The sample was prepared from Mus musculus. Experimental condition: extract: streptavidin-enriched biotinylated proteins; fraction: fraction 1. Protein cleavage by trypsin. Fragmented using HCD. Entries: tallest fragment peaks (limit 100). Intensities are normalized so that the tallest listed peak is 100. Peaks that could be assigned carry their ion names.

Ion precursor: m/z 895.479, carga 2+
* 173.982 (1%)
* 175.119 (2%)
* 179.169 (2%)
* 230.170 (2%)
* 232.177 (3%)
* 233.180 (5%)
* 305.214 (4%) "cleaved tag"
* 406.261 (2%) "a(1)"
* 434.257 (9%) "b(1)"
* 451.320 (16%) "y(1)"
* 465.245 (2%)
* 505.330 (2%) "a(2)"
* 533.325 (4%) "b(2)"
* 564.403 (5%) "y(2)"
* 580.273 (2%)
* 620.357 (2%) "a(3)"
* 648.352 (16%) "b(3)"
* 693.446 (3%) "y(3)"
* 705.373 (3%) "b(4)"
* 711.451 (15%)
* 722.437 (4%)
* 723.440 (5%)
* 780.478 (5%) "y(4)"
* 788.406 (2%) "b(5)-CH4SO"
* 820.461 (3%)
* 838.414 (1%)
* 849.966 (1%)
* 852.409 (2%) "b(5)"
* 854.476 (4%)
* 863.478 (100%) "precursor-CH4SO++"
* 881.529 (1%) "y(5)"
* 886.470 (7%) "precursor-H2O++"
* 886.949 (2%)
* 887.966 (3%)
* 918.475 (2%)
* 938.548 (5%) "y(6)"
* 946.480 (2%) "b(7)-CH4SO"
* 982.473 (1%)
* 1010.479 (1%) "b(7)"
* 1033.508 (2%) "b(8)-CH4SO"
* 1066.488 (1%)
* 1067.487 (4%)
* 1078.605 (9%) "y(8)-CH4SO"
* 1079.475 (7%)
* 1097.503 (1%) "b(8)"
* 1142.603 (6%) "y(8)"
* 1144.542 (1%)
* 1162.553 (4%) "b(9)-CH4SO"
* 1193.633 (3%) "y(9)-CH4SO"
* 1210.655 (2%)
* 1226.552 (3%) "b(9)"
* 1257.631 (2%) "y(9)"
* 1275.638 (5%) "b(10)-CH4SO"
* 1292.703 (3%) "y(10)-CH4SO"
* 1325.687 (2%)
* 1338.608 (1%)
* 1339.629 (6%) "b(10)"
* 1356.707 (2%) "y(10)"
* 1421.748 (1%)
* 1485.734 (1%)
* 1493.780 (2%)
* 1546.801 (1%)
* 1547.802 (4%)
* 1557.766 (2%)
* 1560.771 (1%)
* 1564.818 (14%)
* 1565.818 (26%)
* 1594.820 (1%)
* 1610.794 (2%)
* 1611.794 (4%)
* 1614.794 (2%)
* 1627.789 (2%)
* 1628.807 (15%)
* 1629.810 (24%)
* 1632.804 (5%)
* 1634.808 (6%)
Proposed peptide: [+304.2071]-EVDGM[+15.9949]GTSEIK[+304.2071], probability 0.99
Modified residues: a TMTpro tag on the N-terminus, oxidation on M5 and a TMTpro tag on K11 | Molecular formula: C63[13C]14H130N14[15N]4O27S | Calculated monoisotopic mass: 1788.9425 Da | Matched intensity: 55% | Bond coverage: 10 of 10 | Source protein: Ryanodine receptor 2 (Ryr2, E9Q401) | Residues: 345-355 | Taxon: Mus musculus